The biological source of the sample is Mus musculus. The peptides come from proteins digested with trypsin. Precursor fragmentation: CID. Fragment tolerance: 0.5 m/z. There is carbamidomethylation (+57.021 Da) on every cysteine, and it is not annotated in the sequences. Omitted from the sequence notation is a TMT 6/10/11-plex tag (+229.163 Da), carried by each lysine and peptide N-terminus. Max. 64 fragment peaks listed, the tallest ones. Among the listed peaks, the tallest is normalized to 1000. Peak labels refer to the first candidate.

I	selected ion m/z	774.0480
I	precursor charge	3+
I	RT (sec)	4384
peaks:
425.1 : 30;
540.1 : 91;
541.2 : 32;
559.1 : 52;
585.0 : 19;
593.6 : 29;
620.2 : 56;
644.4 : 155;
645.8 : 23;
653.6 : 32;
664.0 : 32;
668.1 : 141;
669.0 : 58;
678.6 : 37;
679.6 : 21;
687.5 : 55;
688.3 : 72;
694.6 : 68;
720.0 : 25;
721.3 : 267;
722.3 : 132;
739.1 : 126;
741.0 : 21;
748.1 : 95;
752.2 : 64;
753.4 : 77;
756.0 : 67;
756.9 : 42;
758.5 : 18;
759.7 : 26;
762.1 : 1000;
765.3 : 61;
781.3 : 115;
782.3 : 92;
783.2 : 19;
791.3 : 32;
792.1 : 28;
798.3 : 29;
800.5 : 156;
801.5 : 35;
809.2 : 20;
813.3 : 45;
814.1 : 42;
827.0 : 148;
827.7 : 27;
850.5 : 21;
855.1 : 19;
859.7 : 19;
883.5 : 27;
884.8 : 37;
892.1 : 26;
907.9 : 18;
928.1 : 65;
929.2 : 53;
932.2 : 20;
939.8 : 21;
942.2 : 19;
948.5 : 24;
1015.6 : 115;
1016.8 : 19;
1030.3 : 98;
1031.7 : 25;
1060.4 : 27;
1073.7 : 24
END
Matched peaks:
425.1	y3
540.1	y4
668.1	y5
781.3	y6
645.8	y11^2+
800.5	y14^2+
620.2	b3
721.3	b4
827.0	b13^2+
644.4	b10-H2O^2+
1030.3	b7 or b16^2+
541.2	y4 iso1
669.0	y5 iso1
722.3	b4 iso1
Call: NIYTPPDSSTSFIQDYSR
ID confidence: very high, 99%
Monoisotopic mass: 2319.1222 Da; Precursor mass error: -0.0 ppm; Cleavages seen: 7 of 17; From protein: Teneurin-1 (Tenm1, Q9WTS4); Species: Mus musculus; Neutral mass: 2319.122 Da; Order not fixed by the main ion series: N1-Y3, P5-D7, S8-F12, Y16-R18